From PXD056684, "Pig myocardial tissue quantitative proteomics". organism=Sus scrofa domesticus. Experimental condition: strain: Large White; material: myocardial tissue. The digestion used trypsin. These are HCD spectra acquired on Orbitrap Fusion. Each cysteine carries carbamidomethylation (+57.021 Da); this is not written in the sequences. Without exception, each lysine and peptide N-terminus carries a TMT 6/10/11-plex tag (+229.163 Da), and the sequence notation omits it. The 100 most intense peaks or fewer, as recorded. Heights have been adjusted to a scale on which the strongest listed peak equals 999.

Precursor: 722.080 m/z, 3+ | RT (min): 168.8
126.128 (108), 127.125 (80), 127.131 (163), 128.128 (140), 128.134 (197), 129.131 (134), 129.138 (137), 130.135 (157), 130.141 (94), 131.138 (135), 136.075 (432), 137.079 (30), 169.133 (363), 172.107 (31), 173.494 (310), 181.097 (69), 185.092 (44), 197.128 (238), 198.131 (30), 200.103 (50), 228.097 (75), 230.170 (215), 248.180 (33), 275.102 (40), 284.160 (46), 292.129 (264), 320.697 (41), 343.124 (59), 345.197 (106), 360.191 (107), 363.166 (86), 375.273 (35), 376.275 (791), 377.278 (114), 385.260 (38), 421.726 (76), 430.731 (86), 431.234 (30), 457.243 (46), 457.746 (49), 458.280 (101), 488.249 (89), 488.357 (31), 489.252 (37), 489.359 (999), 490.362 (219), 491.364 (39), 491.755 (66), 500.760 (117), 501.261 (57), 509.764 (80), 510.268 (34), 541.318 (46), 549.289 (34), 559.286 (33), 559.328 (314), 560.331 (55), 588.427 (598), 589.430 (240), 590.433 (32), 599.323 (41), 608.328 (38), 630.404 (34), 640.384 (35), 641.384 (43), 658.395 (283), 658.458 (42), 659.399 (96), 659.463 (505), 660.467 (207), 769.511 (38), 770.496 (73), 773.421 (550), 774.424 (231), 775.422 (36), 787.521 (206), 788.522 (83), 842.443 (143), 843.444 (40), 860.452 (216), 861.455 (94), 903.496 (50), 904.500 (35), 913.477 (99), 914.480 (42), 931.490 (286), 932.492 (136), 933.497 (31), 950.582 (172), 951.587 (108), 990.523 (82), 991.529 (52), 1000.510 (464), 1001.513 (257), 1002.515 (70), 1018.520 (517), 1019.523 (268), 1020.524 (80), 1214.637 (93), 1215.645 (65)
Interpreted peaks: 376.275 y1+ +K; 489.359 y2+ +I; 588.427 y3+ +V; 659.463 y4+ +A; 787.521 y5+ +Q; 950.582 y6+ +Y; 345.197 b1+ +D; 458.280 b2+ +L; 559.328 b3+ +T; 658.395 b4+ +V; 773.421 b5+ +D; 860.452 b6+ +S; 931.490 b7+ +A; 1018.520 b8+ +S; 1214.637 b10+ +PV; 770.496 y5-NH3+; 541.318 b3-H2O+; 640.384 b4-H2O+; 842.443 b6-H2O+; 913.477 b7-H2O+; 1000.510 b8-H2O+; 630.404 a4+; 903.496 a7+; 990.523 a8+; 169.133 int(PV-CO); 172.107 int(QA-CO); 185.092 int(SP); 197.128 int(PV); 200.103 int(QA); 284.160 int(SPV); 292.129 int(YQ); 360.191 int(PVY); 363.166 int(YQA); 488.249 int(PVYQ); 559.286 int(PVYQA); 136.075 Y immonium; 230.170 tag ion; 126.128 reporter ion; 127.125 reporter ion; 127.131 reporter ion; 128.128 reporter ion; 128.134 reporter ion; 129.131 reporter ion; 129.138 reporter ion; 130.135 reporter ion; 130.141 reporter ion; 131.138 reporter ion; 137.079 Y immonium M+1; 198.131 int(PV) M+1; 377.278 y1+ M+1; 489.252 int(PVYQ) M+1; 490.362 y2+ M+1; 491.364 y2+ M+2; 560.331 b3+ M+1; 589.430 y3+ M+1; 590.433 y3+ M+2; 659.399 b4+ M+1; 660.467 y4+ M+1; 774.424 b5+ M+1; 775.422 b5+ M+2; 788.522 y5+ M+1; 843.444 b6-H2O+ M+1; 861.455 b6+ M+1; 904.500 a7+ M+1; 914.480 b7-H2O+ M+1; 932.492 b7+ M+1; 933.497 b7+ M+2; 951.587 y6+ M+1; 991.529 a8+ M+1; 1001.513 b8-H2O+ M+1; 1002.515 b8-H2O+ M+2; 1019.523 b8+ M+1; 1020.524 b8+ M+2; 1215.645 b10+ M+1
Candidate sequences: {"DLTVDSASPVYQAVIK": "almost certain, 99%"}
Elemental formula: C92[13C]8H164N20[15N]2O30 | Theoretical neutral mass: 2163.2193 Da | Intensity explained: 89% | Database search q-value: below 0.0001 | Observed mass: 2163.218 Da | Order not shown by the fragments: P9-V10